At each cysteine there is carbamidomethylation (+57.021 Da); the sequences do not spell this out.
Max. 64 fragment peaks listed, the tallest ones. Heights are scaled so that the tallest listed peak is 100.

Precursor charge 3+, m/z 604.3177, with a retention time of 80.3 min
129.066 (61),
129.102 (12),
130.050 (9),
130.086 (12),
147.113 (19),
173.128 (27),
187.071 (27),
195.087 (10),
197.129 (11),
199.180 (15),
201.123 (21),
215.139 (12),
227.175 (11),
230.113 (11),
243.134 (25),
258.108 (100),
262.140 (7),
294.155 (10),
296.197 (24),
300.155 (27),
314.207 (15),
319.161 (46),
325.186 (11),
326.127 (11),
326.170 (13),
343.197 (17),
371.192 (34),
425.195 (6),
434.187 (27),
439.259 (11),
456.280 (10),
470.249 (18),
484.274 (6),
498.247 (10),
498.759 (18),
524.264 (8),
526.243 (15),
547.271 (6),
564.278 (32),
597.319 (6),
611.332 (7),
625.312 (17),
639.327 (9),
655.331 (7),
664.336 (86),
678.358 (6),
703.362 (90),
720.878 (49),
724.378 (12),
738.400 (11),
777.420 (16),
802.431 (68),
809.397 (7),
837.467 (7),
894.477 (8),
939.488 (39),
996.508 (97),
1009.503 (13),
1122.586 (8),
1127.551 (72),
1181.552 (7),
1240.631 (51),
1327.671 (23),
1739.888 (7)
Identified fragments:
* 147.113 = y1+
* 262.140 = y2+
* 319.161 = y3+
* 434.187 = y4+
* 547.271 = y5+
* 703.362 = y7+
* 802.431 = y8+
* 939.488 = y9+
* 470.249 = y9++
* 996.508 = y10+
* 498.759 = y10++
* 1127.551 = y11+
* 564.278 = y11++
* 1240.631 = y12+
* 1327.671 = y13+
* 664.336 = y13++
* 720.878 = y14++
* 777.420 = y15++
* 1739.888 = y17+
* 129.066 = b2+
* 258.108 = b3+
* 371.192 = b4+
* 484.274 = b5+
* 1009.503 = b10+
* 129.102 = y1-H2O+
* 130.086 = y1-NH3+
* 655.331 = y13-H2O++
* 230.113 = a3+
* 343.197 = a4+
* 456.280 = a5+
* 173.128 = int. LS-CO
* 187.071 = int. GE
* 195.087 = int. GH
* 199.180 = int. LL-CO
* 201.123 = int. LS
* 215.139 = int. EL-CO
* 227.175 = int. LL
* 243.134 = int. EL
* 294.155 = int. GHV
* 296.197 = int. LLS-H2O
* 300.155 = int. GEL
* 314.207 = int. LLS
* 326.127 = int. MGH
* 425.195 = int. MGHV
Candidates:
  AGELLSLMGHVVGLDGDK	99%
Elemental formula: C78H131N21O26S
Precursor error: +1.0 ppm
Share of listed intensity explained: 87%
Protein: Uncharacterized protein (SMACR_01567, A0A8S9A1I9)
Protein positions: 679-696
Taxon: Sordaria macrospora
Residues whose order the peaks leave open: V12-G13

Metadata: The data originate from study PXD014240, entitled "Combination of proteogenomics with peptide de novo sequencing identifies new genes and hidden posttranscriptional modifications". Origin (species): Sordaria macrospora. Conditions of this sample: strain: R19027 (wild type); genotype: wild type; genome: PRJNA391581; material: mycelium; time: 7 days; medium: BMM liquid medium; method: trypsin digestion, pH 8. Protease: trypsin.